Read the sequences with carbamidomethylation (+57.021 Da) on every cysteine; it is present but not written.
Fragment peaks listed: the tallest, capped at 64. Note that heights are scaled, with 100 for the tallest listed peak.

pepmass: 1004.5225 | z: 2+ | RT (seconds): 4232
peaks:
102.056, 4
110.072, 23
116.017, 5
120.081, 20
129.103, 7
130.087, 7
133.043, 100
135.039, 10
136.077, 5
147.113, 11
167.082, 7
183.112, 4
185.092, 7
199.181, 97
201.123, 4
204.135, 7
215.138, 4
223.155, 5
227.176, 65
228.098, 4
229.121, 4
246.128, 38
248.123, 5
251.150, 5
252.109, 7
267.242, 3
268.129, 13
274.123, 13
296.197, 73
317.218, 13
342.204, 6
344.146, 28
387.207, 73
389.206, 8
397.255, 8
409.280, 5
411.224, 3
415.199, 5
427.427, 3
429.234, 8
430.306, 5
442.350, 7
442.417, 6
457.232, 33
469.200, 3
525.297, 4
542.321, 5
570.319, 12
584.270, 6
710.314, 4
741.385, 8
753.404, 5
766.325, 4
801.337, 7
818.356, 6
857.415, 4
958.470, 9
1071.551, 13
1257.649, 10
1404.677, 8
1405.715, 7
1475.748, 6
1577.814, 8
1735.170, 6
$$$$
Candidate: IIDDILIGETGDCYILGK
P(correct): 99%
Other candidates: none close
Chemical formula: C89H146N20O30S
Monoisotopic mass: 2007.0234 Da
Error: +3.5 ppm
Matched intensity: 46%
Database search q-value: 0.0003
Peak identities: {"E immonium": 102.056, "y1-H2O": 129.103, "y1-NH3": 130.087, "C(cam) immonium": 133.043, "Y immonium": 136.077, "y1": 147.113, "a2": 199.181, "y2": 204.135, "b2": 227.176, "y3": 317.218, "b3": 342.204, "int IDD": 344.146, "a4": 429.234, "y4": 430.306, "b4": 457.232, "a5": 542.321, "b5": 570.319, "y6": 753.404}

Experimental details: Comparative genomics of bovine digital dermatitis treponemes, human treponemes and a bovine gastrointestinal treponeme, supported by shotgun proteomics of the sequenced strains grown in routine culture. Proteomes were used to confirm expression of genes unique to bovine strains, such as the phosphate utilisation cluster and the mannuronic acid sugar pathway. Experimental condition: material: cell pellet. Proteolysis was carried out with trypsin. The instrument used was Q Exactive.